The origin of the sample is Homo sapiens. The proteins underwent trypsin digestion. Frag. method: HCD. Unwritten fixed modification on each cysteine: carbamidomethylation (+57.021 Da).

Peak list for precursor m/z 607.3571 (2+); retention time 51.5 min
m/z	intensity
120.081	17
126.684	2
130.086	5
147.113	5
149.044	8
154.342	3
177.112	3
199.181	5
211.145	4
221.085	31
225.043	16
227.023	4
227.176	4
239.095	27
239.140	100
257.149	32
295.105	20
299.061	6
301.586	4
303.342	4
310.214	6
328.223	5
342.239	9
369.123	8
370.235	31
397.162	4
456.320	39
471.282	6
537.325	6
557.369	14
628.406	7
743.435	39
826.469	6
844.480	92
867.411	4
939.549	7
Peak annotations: {"147.113": "y1", "456.320": "y4", "557.369": "y5", "628.406": "y6", "743.435": "y7", "844.480": "y8", "257.149": "b2", "370.235": "b3", "471.282": "b4", "130.086": "y1-NH3", "826.469": "y8-H2O", "939.549": "y9-H2O", "239.140": "b2-H2O", "342.239": "a3", "199.181": "int LL-CO", "211.145": "int PL", "227.176": "int LL", "310.214": "int PLV", "328.223": "int LLT"}
Likeliest peptide: [+42.0106]-TLLTDATPLVK
Posterior probability: 99%
Modified residues: acetylation on the N-terminus; Calculated mass: 1212.6966 Da; Backbone bonds with an ion: 7 of 10; Source protein: Palmitoyltransferase ZDHHC19 (ZDHHC19, Q8WVZ1); Location: 2-12; Precursor neutral mass: 1212.700 Da; Order taken from the database: T1-L2, P8-V10